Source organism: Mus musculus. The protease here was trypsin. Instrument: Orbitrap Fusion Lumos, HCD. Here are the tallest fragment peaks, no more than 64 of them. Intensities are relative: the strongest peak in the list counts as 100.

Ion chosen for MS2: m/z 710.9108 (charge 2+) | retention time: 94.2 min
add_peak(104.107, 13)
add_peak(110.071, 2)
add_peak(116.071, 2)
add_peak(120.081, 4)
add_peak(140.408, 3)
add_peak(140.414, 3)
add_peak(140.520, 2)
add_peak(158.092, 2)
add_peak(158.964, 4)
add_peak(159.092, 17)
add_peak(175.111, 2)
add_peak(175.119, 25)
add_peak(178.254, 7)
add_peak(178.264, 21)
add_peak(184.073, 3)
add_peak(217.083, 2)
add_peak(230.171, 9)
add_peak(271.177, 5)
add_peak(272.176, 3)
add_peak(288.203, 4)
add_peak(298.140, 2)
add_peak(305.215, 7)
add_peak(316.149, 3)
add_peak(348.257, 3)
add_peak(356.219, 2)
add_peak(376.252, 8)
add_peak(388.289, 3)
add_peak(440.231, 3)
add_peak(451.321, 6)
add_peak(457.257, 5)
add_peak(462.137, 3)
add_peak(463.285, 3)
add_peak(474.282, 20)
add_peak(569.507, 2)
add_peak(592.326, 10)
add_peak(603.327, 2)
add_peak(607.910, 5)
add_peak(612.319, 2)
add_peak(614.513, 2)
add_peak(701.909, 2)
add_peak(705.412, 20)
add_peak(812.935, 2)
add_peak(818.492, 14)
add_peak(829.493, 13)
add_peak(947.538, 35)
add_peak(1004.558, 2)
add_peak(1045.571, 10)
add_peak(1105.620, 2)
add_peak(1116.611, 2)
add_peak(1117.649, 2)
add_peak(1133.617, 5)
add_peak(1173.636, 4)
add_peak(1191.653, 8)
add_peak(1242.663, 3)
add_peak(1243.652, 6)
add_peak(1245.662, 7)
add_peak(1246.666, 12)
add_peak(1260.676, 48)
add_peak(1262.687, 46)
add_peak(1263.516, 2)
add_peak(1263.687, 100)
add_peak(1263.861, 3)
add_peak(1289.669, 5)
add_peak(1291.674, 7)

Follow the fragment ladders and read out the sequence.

A neutral mass of 1419.807 Da follows from the precursor at m/z 710.9108 with charge 2+.

With water plus a proton (19.018) as the starting point, the y ladder from the C-terminus reads:
y1 175.119: +156.101 = R
y2 288.203: +113.084 = L/I
y3 474.282: +186.079 = W
y4 603.327: +129.045 = E
y6 829.493: +226.166 = a mass that would fit L/I + L/I
y8 1045.571: +216.078 = a gap that may be D + T, or E + S (this step gives no order)
Whole peptide (MH+) minus the last y ion: 375.24 = A with the terminal +304.21

From the N-terminus, the b series, with one proton (1.007) as its origin:
b1 376.252: +375.245 = A with the terminal +304.21
b2 463.285: +87.033 = S
b3 592.326: +129.041 = E
b4 705.412: +113.086 = L/I
b5 818.492: +113.080 = L/I
b6 947.538: +129.046 = E
b7 1133.617: +186.079 = W
Gap between the last b ion and the whole peptide (MH+, less water): 269.19 = a gap that may be L/I + R (this step gives no order)

Matched peptide: (+304.21)-ASELLEWIR. Calculated mass: 1419.805 Da. The masses do not tell L from I, so that choice is not read from the ladders.

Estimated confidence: high
Peak annotations: 158.092 y1-NH3, 159.092 Imm-W, 175.119 y1, 271.177 y2-NH3, 288.203 y2, 305.215 cleaved tag, 348.257 a1, 356.219 int ELL, 376.252 b1, 457.257 y3-NH3, 463.285 b2, 474.282 y3, 592.326 b3, 603.327 y4, 701.909 parent-H2O^2+, 705.412 b4, 818.492 b5, 829.493 y6, 947.538 b6, 1045.571 y8, 1105.620 a7, 1133.617 b7